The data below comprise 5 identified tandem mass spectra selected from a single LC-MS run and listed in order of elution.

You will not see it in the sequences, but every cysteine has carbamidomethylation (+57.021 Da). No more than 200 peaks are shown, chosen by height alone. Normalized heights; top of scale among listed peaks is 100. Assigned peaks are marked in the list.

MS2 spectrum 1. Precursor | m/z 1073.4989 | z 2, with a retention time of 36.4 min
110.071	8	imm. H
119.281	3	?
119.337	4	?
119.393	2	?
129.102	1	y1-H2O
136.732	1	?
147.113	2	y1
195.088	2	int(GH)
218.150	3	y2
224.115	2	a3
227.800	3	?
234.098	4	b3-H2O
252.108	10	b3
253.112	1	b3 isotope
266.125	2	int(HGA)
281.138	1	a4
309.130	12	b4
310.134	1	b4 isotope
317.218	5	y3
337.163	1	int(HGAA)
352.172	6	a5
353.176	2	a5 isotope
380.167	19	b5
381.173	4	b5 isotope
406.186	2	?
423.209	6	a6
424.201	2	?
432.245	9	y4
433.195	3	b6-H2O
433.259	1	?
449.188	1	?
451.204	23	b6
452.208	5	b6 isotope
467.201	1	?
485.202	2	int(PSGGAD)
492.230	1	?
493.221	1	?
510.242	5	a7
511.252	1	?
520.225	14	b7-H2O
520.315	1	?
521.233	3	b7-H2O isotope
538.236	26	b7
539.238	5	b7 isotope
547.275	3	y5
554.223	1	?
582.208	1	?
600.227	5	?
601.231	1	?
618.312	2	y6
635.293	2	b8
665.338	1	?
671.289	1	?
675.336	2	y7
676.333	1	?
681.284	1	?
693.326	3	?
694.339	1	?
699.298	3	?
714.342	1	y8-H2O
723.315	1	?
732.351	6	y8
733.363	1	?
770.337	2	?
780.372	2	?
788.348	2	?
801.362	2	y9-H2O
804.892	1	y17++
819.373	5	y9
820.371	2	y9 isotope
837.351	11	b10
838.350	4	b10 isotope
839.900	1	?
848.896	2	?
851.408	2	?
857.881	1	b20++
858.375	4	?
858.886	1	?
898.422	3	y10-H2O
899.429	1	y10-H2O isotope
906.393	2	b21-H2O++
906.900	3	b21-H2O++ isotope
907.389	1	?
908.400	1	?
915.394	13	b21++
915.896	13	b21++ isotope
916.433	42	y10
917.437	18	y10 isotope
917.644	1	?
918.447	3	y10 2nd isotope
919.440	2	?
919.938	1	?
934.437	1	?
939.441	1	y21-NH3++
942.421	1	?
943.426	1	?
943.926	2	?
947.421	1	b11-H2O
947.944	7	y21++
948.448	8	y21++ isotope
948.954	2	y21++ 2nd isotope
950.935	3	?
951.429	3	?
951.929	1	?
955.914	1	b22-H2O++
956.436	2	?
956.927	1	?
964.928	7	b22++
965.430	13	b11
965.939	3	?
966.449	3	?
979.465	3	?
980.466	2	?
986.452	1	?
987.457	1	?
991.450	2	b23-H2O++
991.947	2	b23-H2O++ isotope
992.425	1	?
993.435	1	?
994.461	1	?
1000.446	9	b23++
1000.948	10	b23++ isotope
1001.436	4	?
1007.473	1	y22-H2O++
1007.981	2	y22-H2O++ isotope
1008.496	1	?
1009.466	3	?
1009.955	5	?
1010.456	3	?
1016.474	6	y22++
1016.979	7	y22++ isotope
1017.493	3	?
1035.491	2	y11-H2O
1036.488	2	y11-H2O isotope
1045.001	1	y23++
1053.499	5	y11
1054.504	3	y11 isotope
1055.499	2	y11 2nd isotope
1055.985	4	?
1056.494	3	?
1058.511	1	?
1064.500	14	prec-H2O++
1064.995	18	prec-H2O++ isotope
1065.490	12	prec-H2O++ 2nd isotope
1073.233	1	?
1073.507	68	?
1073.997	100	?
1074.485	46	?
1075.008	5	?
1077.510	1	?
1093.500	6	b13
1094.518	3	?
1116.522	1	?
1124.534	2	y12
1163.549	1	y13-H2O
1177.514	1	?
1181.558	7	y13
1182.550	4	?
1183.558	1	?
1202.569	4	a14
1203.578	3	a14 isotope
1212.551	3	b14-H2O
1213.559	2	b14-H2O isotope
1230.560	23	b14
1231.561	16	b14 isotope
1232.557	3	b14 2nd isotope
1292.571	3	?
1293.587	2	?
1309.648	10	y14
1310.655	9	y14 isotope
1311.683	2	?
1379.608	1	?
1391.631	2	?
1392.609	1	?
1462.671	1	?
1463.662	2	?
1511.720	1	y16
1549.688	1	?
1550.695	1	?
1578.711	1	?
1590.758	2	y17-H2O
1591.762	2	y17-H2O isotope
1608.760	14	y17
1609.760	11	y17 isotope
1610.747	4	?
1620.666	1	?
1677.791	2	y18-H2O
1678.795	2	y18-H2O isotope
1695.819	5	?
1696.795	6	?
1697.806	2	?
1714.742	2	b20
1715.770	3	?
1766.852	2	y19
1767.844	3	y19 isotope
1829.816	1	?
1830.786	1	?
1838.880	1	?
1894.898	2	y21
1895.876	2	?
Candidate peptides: {"GGHGAASPSDKGAHPSGGADDVAK": 0.99}

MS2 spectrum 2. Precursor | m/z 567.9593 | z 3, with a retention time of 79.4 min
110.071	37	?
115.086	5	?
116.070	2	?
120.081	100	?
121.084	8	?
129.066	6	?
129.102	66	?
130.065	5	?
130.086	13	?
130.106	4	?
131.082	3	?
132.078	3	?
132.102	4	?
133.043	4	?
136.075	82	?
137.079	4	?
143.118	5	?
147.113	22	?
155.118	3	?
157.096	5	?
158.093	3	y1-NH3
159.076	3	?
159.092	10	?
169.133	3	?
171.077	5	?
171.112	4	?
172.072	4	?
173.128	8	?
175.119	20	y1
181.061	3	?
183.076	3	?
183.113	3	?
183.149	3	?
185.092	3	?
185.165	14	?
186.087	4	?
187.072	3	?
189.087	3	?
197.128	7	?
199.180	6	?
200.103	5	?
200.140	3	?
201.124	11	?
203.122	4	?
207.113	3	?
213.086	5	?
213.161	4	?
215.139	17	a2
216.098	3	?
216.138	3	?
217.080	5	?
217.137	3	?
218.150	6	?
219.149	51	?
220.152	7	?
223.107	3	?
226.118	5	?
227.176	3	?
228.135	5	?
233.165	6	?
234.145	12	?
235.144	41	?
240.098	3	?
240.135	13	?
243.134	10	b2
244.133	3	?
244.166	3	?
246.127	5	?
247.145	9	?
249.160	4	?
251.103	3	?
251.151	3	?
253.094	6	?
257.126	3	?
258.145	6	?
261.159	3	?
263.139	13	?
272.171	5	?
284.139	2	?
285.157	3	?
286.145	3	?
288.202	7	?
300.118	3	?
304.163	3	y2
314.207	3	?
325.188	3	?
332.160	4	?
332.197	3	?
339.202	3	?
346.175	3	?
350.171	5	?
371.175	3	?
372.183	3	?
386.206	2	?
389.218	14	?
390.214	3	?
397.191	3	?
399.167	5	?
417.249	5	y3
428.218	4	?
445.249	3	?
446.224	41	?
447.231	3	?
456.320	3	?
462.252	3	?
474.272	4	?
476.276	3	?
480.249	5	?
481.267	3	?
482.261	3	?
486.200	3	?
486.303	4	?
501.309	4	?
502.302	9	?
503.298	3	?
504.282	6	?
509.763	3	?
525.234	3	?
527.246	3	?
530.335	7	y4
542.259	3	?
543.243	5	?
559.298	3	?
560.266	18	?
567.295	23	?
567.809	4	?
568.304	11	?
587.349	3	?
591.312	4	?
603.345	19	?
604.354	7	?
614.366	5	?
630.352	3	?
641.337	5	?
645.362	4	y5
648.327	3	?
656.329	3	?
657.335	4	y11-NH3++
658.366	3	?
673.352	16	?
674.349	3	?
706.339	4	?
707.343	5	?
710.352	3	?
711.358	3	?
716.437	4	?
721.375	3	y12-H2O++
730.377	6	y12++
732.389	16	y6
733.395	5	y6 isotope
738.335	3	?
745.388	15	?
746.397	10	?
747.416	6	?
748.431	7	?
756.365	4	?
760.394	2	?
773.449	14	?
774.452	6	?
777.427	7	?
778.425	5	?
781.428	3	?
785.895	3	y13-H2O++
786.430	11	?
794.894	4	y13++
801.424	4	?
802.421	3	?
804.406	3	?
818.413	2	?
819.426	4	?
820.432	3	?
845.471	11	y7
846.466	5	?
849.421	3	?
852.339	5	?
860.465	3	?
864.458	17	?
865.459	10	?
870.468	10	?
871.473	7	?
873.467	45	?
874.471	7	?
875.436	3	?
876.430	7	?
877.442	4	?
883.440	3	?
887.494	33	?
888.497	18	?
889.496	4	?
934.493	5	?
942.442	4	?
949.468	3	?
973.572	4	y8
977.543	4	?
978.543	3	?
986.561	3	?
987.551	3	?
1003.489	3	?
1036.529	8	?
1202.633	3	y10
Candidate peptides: {"IEEQNDKISDLIER": 0.90}
Probable second peptide in the scan: SQHERDPWYQWDHSELR, 4+, precursor 568.01. Ions: b2 at 216.098, y2 at 288.202, y4 at 504.282, y5 at 641.337, y6 at 756.365, y7 at 942.442

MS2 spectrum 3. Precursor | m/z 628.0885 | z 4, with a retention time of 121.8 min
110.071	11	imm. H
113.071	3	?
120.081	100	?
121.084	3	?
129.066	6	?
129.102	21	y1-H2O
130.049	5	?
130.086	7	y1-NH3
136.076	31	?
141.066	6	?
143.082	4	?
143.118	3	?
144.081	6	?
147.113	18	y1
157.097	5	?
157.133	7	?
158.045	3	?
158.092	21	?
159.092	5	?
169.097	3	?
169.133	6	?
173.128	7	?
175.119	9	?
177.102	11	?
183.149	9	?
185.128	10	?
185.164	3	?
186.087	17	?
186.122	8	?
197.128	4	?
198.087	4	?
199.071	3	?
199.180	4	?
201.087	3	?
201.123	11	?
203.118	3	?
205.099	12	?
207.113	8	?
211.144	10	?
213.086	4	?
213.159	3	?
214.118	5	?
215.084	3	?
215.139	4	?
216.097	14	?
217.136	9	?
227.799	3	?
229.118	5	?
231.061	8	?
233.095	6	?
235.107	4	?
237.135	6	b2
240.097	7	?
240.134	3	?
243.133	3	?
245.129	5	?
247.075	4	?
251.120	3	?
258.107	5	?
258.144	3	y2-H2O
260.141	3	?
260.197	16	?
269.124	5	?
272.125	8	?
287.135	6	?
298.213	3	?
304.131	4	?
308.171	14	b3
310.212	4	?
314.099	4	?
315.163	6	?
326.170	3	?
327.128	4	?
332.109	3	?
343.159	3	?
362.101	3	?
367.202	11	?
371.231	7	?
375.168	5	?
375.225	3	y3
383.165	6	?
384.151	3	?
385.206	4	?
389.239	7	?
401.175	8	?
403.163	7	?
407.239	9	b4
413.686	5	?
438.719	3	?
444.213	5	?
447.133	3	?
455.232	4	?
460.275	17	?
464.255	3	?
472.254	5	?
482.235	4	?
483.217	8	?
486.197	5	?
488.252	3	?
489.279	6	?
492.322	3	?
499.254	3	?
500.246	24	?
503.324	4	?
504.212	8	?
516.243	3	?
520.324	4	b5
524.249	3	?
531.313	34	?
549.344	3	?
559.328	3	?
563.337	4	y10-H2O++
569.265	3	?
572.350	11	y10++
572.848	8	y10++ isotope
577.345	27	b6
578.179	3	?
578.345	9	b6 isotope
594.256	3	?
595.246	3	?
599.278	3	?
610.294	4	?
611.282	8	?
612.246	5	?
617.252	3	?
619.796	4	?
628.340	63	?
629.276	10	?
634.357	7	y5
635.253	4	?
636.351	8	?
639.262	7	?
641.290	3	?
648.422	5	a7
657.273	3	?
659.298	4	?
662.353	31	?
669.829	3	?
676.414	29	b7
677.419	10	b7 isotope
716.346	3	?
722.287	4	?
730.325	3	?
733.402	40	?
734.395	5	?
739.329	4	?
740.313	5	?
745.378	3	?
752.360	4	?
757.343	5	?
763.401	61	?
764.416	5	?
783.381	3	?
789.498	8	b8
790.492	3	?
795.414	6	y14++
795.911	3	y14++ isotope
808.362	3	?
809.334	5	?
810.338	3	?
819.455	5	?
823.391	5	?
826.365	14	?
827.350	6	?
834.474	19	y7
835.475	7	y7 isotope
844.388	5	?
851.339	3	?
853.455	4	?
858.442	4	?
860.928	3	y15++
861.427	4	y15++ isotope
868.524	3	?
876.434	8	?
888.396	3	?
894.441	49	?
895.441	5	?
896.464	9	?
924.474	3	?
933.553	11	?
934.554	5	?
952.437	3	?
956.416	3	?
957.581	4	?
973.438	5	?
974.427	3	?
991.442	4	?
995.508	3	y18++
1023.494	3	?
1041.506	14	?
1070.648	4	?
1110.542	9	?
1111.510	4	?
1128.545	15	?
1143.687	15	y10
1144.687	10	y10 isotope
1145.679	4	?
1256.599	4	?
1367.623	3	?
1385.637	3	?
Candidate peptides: {"VHAVIGVLMDDTDPLVTVMKVEK": 0.99}
Probable second peptide in the scan: NATNVEQSFMTMAAEIK, 3+, precursor 628.97. Ions: b2 at 186.087, y2 at 260.197, b3 at 287.135, y3 at 389.239, b4 at 401.175, y4 at 460.275, b5 at 500.246, y5 at 531.313, y6 at 662.353, b7 at 757.343, y7 at 763.401, y8 at 894.441, b9 at 991.442, y9 at 1041.506, y10 at 1128.545, y11 at 1256.599, y12 at 1385.637

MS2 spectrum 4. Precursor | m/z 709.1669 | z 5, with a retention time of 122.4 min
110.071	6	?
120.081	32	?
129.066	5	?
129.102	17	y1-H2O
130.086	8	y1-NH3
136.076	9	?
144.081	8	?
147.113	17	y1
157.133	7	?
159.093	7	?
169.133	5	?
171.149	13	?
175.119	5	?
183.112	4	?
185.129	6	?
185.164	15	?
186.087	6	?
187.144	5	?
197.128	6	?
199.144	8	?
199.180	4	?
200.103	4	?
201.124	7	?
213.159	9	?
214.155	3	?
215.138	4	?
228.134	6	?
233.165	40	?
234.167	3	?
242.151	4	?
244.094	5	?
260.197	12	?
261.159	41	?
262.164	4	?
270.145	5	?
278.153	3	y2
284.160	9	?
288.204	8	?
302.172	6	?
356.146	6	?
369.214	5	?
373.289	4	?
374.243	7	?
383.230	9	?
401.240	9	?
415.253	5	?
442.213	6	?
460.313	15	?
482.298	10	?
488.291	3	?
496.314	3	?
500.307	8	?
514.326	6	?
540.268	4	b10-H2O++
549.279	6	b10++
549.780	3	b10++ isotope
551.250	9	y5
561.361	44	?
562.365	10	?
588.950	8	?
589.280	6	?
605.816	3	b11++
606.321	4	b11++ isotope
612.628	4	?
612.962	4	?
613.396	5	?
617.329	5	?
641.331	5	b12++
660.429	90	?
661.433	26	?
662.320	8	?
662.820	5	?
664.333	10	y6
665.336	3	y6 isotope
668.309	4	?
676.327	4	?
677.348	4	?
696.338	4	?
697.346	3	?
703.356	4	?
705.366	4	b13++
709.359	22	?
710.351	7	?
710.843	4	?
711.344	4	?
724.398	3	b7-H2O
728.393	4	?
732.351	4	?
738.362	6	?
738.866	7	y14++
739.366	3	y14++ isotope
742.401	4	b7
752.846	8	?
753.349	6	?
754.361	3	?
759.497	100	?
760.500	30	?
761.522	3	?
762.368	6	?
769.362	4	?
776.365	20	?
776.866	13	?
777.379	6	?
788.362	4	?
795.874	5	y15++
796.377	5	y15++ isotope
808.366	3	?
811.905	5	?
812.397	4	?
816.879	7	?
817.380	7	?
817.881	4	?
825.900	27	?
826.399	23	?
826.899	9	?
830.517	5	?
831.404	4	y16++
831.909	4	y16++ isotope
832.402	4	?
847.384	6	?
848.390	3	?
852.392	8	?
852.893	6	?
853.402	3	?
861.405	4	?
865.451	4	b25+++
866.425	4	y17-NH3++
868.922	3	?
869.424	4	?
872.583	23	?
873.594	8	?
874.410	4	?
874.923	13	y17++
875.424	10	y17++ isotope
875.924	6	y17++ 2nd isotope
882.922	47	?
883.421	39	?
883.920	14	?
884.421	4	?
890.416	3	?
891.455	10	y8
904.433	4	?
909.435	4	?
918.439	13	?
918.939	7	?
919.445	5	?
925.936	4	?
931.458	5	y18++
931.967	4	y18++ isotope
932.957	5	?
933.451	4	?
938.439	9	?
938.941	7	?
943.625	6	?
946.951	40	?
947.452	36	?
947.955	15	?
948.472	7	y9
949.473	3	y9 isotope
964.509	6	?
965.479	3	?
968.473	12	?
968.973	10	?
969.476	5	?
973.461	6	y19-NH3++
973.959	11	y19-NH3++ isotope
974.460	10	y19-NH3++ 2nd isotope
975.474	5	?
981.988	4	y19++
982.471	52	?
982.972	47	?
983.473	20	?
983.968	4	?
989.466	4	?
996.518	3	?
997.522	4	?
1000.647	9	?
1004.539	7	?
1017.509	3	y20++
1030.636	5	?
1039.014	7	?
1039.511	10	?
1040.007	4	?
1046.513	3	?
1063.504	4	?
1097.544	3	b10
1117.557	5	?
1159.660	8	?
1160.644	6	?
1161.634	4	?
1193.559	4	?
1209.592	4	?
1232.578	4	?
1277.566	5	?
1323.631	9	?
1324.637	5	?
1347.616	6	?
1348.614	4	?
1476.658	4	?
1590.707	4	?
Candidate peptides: {"QSKPVTTPEEIAQVATISANGDKDIGNIISDAMK": 0.90}
Probable second peptide in the scan: LFLNEDDKPHNPMVNAGAIVVTSLIK, 4+, precursor 709.63. Ions: y2 at 260.197, b2 at 261.159, b3 at 374.243, y4 at 460.313, y5 at 561.361, b5 at 617.329, y6 at 660.429, b6 at 732.351, y7 at 759.497, b7 at 847.384, b8 at 975.474, b11 at 1323.631

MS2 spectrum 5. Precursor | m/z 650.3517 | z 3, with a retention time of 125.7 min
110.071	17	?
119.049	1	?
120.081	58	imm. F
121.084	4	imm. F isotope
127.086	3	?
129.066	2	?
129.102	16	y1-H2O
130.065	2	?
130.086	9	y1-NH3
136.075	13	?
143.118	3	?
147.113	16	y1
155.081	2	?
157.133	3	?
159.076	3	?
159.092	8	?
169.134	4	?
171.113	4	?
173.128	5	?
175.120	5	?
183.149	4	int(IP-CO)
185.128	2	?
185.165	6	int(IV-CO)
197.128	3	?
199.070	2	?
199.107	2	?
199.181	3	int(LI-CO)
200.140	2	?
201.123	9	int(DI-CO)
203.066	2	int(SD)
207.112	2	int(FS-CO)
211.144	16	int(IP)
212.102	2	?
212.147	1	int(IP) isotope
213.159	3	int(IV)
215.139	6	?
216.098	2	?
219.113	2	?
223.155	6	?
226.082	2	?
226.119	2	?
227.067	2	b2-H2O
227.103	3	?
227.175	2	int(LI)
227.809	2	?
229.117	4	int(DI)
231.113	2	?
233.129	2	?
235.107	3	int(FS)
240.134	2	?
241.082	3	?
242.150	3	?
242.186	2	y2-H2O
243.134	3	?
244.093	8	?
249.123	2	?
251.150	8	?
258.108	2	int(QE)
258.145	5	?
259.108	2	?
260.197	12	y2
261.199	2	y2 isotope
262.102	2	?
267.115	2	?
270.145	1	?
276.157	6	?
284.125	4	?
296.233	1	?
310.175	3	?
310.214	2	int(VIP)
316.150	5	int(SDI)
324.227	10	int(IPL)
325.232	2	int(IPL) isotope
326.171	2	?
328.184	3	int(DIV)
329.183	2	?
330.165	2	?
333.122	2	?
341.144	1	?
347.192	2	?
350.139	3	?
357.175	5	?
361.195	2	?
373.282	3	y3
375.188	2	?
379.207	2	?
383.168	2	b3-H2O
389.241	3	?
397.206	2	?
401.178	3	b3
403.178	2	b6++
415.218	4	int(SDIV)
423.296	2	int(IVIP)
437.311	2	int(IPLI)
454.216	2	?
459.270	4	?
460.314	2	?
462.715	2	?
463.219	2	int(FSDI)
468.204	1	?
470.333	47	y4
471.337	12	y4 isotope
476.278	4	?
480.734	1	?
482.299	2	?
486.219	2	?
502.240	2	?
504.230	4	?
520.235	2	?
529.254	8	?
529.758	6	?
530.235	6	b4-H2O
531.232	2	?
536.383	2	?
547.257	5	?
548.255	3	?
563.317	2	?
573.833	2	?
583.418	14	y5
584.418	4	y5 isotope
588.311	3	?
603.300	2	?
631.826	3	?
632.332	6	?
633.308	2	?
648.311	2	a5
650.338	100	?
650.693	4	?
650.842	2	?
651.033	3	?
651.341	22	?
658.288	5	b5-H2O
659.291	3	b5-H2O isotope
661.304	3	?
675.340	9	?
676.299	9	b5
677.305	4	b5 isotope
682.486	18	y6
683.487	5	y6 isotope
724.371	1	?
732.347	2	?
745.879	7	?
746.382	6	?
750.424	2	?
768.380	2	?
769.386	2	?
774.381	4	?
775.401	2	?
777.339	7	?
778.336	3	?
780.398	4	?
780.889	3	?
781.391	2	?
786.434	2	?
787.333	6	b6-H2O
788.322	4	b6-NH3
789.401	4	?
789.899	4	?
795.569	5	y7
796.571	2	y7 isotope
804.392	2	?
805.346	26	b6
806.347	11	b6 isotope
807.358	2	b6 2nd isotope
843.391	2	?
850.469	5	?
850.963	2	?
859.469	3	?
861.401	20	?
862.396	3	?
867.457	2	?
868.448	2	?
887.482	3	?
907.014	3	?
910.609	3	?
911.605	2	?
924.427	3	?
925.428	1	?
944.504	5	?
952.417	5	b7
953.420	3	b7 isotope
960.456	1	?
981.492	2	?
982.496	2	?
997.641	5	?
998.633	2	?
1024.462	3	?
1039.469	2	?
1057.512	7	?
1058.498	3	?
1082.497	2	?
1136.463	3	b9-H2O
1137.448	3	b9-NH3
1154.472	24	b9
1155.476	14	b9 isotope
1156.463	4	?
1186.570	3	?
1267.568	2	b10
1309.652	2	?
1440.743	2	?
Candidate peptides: {"EDRFQEFSDIVIPLIK": 0.99}

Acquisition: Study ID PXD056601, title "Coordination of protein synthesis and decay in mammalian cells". The sample under study is from Mus musculus. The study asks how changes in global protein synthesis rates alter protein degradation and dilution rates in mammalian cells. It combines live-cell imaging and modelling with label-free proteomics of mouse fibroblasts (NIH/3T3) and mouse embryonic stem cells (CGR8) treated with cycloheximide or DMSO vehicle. For digestion, trypsin was used. Instrument used: Orbitrap Exploris 480. Fragmentation used: HCD.